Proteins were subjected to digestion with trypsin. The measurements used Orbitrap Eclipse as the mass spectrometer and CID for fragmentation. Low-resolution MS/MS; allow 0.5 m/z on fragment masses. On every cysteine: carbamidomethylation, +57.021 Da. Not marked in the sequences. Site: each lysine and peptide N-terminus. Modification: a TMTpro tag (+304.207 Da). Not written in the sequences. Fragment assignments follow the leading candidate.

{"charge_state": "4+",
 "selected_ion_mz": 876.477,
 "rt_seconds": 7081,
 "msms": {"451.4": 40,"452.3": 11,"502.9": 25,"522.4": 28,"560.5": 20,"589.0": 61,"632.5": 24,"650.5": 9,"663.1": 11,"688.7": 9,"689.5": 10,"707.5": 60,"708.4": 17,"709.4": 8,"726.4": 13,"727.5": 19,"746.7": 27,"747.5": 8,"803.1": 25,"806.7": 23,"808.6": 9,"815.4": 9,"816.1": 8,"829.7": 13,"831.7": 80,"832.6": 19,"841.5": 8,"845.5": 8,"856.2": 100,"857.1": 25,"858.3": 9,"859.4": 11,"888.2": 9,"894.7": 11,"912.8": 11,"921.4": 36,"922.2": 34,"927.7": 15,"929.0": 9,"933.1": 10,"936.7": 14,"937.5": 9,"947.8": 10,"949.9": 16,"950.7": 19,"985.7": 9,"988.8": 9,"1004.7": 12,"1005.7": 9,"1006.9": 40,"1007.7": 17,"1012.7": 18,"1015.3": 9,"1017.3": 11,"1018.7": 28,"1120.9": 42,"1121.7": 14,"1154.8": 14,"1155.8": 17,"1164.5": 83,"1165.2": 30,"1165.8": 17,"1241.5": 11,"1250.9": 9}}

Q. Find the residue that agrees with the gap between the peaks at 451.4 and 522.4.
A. Measured gap 71.0 versus residue mass 71.0: a match to alanine (A).

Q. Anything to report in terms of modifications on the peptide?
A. No, there is none to report.

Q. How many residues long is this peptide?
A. 28 residues in total.

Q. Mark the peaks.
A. 451.4 [y1], 452.3 [y1+i], 522.4 [y2], 589.0 [y9^2], 632.5 [y10^2 or y3-H2O], 650.5 [y3], 707.5 [y4], 708.4 [y4+i], 746.7 [y12^2], 803.1 [y13^2], 806.7 [y5], 831.7 [y14^2], 888.2 [y15^2], 894.7 [b5], 921.4 [b14^2], 1004.7 [y7], 1005.7 [y7+i], 1006.9 [b16^2], 1120.9 [b18^2], 1154.8 [b7], 1164.5 [b19^2]

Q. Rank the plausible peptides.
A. LAEEFFLSTEGTVLGLDLSGDPTVGQAK
Confidence in the match: very high